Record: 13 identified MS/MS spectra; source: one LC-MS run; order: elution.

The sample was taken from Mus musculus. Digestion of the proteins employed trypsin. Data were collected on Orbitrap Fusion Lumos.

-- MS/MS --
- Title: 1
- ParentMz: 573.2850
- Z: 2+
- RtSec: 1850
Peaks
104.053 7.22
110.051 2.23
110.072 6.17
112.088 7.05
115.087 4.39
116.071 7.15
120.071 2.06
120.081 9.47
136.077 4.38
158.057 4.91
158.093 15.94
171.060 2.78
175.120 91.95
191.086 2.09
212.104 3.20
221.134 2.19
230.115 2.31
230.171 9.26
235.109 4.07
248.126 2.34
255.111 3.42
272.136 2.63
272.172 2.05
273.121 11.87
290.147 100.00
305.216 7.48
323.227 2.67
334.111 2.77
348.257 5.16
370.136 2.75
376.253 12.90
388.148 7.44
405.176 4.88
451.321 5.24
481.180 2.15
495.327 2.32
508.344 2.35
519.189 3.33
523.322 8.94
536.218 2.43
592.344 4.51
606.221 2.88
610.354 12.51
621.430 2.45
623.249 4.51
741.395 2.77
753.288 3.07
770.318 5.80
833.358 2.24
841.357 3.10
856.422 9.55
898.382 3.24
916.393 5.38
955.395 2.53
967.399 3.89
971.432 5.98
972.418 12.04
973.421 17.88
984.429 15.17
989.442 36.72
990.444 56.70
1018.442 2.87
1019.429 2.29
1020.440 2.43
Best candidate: [TMTpro]-AFSMDDR - 0.99
Modifications: a TMTpro tag on the N-terminus | Calculated mass: 1144.5507 Da | Mass error: +4.1 ppm | Observed mass: 1144.555 Da
Fragment assignments:
104.053	imm(M)
112.088	imm(R-NH3)
120.081	imm(F)
158.093	y1-NH3
175.120	y1
235.109	internal FS
272.136	y2-H2O
273.121	y2-NH3
290.147	y2
305.216	tag ion
334.111	internal SMD
348.257	a1
376.253	b1
388.148	y3-NH3
405.176	y3
481.180	internal FSMD
495.327	a2
519.189	y4-NH3
523.322	b2
536.218	y4
592.344	b3-H2O
606.221	y5-NH3
610.354	b3
623.249	y5
741.395	b4
753.288	y6-NH3
770.318	y6
856.422	b5

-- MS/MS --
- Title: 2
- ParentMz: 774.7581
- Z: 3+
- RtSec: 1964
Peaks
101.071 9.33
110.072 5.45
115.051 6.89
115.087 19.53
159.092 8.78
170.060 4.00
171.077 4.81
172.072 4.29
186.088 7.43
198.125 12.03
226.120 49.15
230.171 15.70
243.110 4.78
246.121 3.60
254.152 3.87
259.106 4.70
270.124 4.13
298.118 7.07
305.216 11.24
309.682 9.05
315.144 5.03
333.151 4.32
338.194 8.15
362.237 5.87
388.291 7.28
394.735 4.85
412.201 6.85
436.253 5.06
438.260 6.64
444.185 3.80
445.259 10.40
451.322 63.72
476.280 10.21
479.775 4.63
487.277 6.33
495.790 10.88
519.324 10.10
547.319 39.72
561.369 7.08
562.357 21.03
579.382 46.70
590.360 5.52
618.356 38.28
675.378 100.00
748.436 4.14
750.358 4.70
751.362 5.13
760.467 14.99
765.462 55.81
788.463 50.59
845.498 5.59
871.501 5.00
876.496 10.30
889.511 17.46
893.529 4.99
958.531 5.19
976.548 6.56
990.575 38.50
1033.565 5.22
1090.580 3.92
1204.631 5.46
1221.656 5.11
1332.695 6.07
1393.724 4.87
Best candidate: [TMTpro]-GGGAAGLTSGGGGQPQWQK[TMTpro] - 0.99
Modifications: a TMTpro tag on the N-terminus and a TMTpro tag on K19 | Calculated mass: 2321.2373 Da | Mass error: +6.5 ppm | Observed mass: 2321.252 Da
Fragment assignments:
101.071	imm(Q)
115.051	internal GG
159.092	imm(W)
172.072	internal GGG
186.088	internal GQ
198.125	internal QP-CO
226.120	internal QP
243.110	internal GGQ
259.106	internal SGGG
305.216	tag ion
315.144	internal QW
362.237	b1
412.201	internal PQW
451.322	y1
476.280	b3
487.277	y5-NH3²⁺
495.790	y5²⁺
519.324	a4
547.319	b4
561.369	y2-H2O
562.357	y2-NH3
579.382	y2
590.360	a5
618.356	b5
675.378	b6
748.436	y3-NH3
760.467	a7
765.462	y3
788.463	b7
871.501	b8-H2O
876.496	y4-NH3
889.511	b8
893.529	y4
958.531	b9-H2O
976.548	b9
990.575	y5
1033.565	b10
1090.580	b11
1204.631	b13
1332.695	b14

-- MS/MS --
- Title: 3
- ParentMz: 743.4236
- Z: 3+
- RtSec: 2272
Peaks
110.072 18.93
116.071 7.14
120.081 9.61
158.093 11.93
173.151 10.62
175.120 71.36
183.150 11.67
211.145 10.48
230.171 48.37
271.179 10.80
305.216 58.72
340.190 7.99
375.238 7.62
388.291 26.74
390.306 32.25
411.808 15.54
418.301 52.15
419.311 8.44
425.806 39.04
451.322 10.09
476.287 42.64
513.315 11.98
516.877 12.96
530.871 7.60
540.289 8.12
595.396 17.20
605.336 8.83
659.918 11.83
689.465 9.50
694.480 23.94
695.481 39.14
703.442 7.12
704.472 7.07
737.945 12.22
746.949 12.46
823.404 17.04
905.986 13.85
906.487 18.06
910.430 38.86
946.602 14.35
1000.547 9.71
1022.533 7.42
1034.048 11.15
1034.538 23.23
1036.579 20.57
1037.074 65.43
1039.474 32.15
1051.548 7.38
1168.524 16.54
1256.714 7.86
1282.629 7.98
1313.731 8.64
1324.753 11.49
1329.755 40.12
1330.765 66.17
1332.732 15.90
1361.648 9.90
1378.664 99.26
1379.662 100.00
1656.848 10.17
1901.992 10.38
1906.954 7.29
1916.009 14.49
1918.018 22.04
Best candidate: [TMTpro]-LK[TMTpro]PLEESSMETSLR - 0.99
Modifications: a TMTpro tag on the N-terminus and a TMTpro tag on K2 | Calculated mass: 2227.2379 Da | Mass error: +5.0 ppm | Observed mass: 2227.249 Da
Fragment assignments:
158.093	y1-NH3
175.120	y1
183.150	internal PL-CO
211.145	internal PL
271.179	y2-NH3
305.216	tag ion
340.190	internal PLE
375.238	y3
390.306	a1
418.301	b1
425.806	b2²⁺
476.287	y4
530.871	b4²⁺
595.396	b5²⁺
605.336	y5
659.918	b6²⁺
703.442	b7²⁺
737.945	b8-H2O²⁺
746.949	b8²⁺
823.404	y7
905.986	y13²⁺
906.487	y13²⁺ iso1
910.430	y8
1039.474	y9
1168.524	y10
1361.648	y12-NH3
1378.664	y12
1379.662	y12 iso1

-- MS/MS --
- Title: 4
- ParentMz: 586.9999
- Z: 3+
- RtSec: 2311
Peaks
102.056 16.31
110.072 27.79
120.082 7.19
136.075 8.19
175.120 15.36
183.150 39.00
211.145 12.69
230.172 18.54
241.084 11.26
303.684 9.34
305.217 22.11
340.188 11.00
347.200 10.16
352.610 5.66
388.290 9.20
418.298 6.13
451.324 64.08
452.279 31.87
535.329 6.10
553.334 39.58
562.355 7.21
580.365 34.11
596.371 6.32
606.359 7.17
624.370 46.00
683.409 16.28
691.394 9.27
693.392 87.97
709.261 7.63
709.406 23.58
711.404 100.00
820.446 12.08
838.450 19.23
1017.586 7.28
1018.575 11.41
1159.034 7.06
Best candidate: [TMTpro]-FTASPLEEEK[TMTpro] - 0.99
Modifications: a TMTpro tag on the N-terminus and a TMTpro tag on K10 | Calculated mass: 1757.9697 Da | Mass error: +4.7 ppm | Observed mass: 1757.978 Da
Fragment assignments:
102.056	imm(E)
120.082	imm(F)
183.150	internal PL-CO
211.145	internal PL
305.217	tag ion
340.188	internal PLE
451.324	y1
452.279	b1
535.329	b2-H2O
553.334	b2
562.355	y2-H2O
580.365	y2
596.371	a3
606.359	b3-H2O
624.370	b3
683.409	a4
691.394	y3-H2O
693.392	b4-H2O
709.406	y3
711.404	b4
820.446	y4-H2O
838.450	y4

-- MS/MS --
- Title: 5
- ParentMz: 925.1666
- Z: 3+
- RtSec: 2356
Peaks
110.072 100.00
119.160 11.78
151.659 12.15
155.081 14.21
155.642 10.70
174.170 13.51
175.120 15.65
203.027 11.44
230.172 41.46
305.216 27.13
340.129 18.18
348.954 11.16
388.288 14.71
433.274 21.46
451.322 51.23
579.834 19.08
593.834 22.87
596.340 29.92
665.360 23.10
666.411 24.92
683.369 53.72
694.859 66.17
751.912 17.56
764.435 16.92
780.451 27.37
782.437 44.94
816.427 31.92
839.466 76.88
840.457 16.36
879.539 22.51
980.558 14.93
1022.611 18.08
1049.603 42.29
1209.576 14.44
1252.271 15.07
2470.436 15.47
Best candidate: [TMTpro]-GAYSVGPLHSDLEYTVNSQK[TMTpro] - 0.99
Modifications: a TMTpro tag on the N-terminus and a TMTpro tag on K20 | Calculated mass: 2772.4580 Da | Mass error: +7.2 ppm | Observed mass: 2772.478 Da
Fragment assignments:
110.072	imm(H)
155.081	internal GP
305.216	tag ion
340.129	internal HSD
433.274	b2
451.322	y1
593.834	b9²⁺
596.340	b3
665.360	b4-H2O
666.411	y3
683.369	b4
694.859	b11²⁺
764.435	b5-H2O
780.451	y4
782.437	b5
839.466	b6
879.539	y5
980.558	y6
1049.603	b8

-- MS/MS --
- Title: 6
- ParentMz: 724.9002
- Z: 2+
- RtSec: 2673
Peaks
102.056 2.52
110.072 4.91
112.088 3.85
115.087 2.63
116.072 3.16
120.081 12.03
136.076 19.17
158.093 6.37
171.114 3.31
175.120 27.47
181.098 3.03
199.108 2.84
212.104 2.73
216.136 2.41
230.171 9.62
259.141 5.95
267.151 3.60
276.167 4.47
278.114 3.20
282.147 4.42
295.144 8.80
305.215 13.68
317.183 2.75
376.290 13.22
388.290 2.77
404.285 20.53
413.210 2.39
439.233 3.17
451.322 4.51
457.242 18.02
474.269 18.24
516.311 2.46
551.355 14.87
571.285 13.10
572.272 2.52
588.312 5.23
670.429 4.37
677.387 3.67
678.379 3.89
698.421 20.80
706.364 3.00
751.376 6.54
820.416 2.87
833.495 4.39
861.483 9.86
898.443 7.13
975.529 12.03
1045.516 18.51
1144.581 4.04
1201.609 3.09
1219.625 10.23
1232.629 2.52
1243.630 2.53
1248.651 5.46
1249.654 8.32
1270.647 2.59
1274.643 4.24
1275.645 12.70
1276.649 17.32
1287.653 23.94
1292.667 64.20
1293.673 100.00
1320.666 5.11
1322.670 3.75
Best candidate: [TMTpro]-VFFYNPTTR - 0.99
Modifications: a TMTpro tag on the N-terminus | Calculated mass: 1447.7784 Da | Mass error: +5.1 ppm | Observed mass: 1447.786 Da
Fragment assignments:
112.088	imm(R-NH3)
120.081	imm(F)
136.076	imm(Y)
158.093	y1-NH3
171.114	internal PT-CO
175.120	y1
181.098	internal PT-H2O
199.108	internal PT
212.104	internal NP
259.141	y2-NH3
267.151	internal FF-CO
276.167	y2
278.114	internal YN
295.144	internal FF
305.215	tag ion
376.290	a1
404.285	b1
457.242	y4-NH3
474.269	y4
551.355	b2
571.285	y5-NH3
588.312	y5
670.429	a3
698.421	b3
751.376	y6
833.495	a4
861.483	b4
898.443	y7
975.529	b5
1045.516	y8

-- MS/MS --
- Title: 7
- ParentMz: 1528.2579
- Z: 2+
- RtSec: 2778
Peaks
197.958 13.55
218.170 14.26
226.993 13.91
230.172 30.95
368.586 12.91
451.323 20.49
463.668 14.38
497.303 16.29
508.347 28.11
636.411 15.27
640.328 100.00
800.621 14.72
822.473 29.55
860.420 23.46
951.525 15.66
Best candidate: [TMTpro]-GYDYGPQFQGIC[Carbamidomethyl]EATLEGEQGK[TMTpro] - 0.90
Modifications: a TMTpro tag on the N-terminus, carbamidomethylation on C12 and a TMTpro tag on K22 | Calculated mass: 3054.4890 Da | Mass error: +4.0 ppm | Observed mass: 3054.501 Da
Fragment assignments:
451.323	y1
497.303	a2
508.347	y2
636.411	y3
640.328	b3
822.473	y5
860.420	b5
951.525	y6

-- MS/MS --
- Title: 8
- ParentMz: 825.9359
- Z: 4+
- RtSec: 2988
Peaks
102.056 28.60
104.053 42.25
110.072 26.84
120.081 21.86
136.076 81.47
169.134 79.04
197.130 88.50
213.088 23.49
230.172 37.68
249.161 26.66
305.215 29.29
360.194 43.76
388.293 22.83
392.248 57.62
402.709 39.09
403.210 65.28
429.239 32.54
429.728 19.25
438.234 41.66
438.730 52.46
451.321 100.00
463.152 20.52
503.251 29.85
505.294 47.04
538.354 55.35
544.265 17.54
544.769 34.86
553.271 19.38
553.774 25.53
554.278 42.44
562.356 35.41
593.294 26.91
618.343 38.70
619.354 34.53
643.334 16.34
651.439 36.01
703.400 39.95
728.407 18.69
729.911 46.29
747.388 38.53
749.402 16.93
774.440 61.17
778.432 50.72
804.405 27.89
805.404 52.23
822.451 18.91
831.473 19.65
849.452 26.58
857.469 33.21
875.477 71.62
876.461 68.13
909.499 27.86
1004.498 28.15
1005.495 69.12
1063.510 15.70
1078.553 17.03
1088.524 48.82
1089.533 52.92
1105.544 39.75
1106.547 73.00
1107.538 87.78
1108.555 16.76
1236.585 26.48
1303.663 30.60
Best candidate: [TMTpro]-AEPTATMDDMALPPPPPELLSDQQK[TMTpro] - 0.90
Modifications: a TMTpro tag on the N-terminus and a TMTpro tag on K25 | Calculated mass: 3299.6915 Da | Mass error: +7.0 ppm | Observed mass: 3299.714 Da
Fragment assignments:
102.056	imm(E)
104.053	imm(M)
305.215	tag ion
429.239	internal LLSD
451.321	y1
463.152	internal TMDD
505.294	b2
562.356	y2-NH3
703.400	b4
729.911	y10²⁺
774.440	b5
778.432	y11²⁺
822.451	y4
857.469	b6-H2O
875.477	b6
909.499	y5
1236.585	b9

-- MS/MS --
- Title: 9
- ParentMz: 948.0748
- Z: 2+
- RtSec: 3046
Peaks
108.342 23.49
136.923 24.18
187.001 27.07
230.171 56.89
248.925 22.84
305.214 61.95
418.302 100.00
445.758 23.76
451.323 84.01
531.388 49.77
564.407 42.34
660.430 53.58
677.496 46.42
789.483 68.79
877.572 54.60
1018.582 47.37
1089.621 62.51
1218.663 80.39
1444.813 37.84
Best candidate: [TMTpro]-LLEETQAELLK[TMTpro] - 0.99
Modifications: a TMTpro tag on the N-terminus and a TMTpro tag on K11 | Calculated mass: 1894.1272 Da | Mass error: +4.1 ppm | Observed mass: 1894.135 Da
Fragment assignments:
305.214	tag ion
418.302	b1
451.323	y1
531.388	b2
564.407	y2
660.430	b3
677.496	y3
789.483	b4
877.572	y5
1018.582	b6
1089.621	b7
1218.663	b8

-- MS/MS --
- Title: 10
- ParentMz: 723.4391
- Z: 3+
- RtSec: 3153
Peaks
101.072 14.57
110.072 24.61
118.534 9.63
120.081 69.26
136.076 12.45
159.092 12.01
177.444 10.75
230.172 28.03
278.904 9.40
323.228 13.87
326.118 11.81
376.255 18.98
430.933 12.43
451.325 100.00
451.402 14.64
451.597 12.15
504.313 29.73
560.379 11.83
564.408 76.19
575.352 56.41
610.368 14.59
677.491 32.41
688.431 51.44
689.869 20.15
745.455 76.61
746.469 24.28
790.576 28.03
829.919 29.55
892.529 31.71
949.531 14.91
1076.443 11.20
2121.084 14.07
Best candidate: [TMTpro]-AGAALGFGTDNVILIK[TMTpro] - 0.99
Modifications: a TMTpro tag on the N-terminus and a TMTpro tag on K16 | Calculated mass: 2167.2862 Da | Mass error: +4.3 ppm | Observed mass: 2167.295 Da
Fragment assignments:
120.081	imm(F)
376.255	b1
451.325	y1
504.313	b3
564.408	y2
575.352	b4
677.491	y3
688.431	b5
745.455	b6
790.576	y4
892.529	b7
949.531	b8

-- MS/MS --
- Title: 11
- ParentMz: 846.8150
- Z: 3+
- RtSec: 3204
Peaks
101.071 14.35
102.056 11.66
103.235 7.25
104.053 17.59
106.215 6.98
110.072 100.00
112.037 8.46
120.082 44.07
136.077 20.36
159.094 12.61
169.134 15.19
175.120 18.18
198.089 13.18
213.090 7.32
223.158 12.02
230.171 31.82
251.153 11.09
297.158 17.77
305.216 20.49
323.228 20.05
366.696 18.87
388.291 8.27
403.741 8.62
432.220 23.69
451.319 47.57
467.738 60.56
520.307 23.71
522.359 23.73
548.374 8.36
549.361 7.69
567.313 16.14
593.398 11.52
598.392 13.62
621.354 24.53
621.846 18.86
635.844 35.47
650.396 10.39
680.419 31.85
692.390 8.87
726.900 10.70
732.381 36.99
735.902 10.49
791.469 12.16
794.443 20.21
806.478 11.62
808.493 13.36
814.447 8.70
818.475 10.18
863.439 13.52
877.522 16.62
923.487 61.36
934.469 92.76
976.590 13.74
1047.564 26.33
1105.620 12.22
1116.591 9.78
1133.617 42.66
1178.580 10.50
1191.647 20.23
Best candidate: [TMTpro]-FDLNEPLHLSFLQSAAK[TMTpro] - 0.99
Modifications: a TMTpro tag on the N-terminus and a TMTpro tag on K17 | Calculated mass: 2537.4139 Da | Mass error: +3.6 ppm | Observed mass: 2537.423 Da
Fragment assignments:
101.071	imm(Q)
102.056	imm(E)
110.072	imm(H)
120.082	imm(F)
305.216	tag ion
451.319	y1
522.359	y2
567.313	b2
593.398	y3
635.844	b8²⁺
680.419	y4
692.390	b9²⁺
726.900	b10-H2O²⁺
735.902	b10²⁺
791.469	y5-NH3
794.443	b4
808.493	y5
923.487	b5
1105.620	a7
1116.591	b7-NH3
1133.617	b7

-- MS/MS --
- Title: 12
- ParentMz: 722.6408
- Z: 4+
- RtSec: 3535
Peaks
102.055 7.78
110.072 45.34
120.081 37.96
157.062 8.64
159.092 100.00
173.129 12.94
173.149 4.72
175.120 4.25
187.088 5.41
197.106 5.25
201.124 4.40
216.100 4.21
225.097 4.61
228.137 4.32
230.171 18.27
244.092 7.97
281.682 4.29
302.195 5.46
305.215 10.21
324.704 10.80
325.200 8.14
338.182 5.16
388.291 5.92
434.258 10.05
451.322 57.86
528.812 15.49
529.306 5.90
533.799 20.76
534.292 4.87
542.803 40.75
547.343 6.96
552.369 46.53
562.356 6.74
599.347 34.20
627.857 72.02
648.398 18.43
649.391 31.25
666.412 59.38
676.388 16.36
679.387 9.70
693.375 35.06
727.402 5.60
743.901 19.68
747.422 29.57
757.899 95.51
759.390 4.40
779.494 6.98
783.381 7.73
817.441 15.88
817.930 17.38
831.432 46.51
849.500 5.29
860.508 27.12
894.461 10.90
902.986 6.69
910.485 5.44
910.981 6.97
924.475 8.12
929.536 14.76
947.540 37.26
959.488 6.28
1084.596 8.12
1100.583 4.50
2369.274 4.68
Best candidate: [TMTpro]-ELEAISHLGMEFWSSSLNTK[TMTpro] - 0.99
Modifications: a TMTpro tag on the N-terminus and a TMTpro tag on K20 | Calculated mass: 2886.5083 Da | Mass error: +8.9 ppm | Observed mass: 2886.534 Da
Fragment assignments:
102.055	imm(E)
110.072	imm(H)
120.081	imm(F)
159.092	imm(W)
173.129	internal IS-CO
197.106	internal SH-CO
201.124	internal IS
216.100	internal NT
225.097	internal SH
228.137	internal LN
305.215	tag ion
324.704	y3-H2O²⁺
325.200	y3-NH3²⁺
338.182	internal ISH
434.258	b1
451.322	y1
533.799	b7-H2O²⁺
542.803	b7²⁺
547.343	b2
552.369	y2
599.347	b8²⁺
627.857	b9²⁺
648.398	y3-H2O
649.391	y3-NH3
666.412	y3
676.388	b3
693.375	b10²⁺
747.422	b4
757.899	b11²⁺
779.494	y4
831.432	b12²⁺
849.500	y5-NH3
860.508	b5
924.475	b13²⁺
929.536	b6-H2O
947.540	b6
1084.596	b7

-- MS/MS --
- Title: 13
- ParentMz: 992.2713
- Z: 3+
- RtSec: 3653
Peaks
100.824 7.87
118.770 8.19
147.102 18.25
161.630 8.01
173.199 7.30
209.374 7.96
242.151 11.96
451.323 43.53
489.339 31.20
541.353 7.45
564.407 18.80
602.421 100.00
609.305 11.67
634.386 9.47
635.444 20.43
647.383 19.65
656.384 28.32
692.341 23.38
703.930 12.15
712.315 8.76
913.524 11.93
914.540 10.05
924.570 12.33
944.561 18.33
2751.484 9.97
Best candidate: [TMTpro]-ALLPPAGTGQTLLLQALVYDAIK[TMTpro] - 0.90
Modifications: a TMTpro tag on the N-terminus and a TMTpro tag on K23 | Calculated mass: 2973.7764 Da | Mass error: +5.3 ppm | Observed mass: 2973.792 Da
Fragment assignments:
242.151	internal LQ
451.323	y1
489.339	b2
564.407	y2
602.421	b3
635.444	y3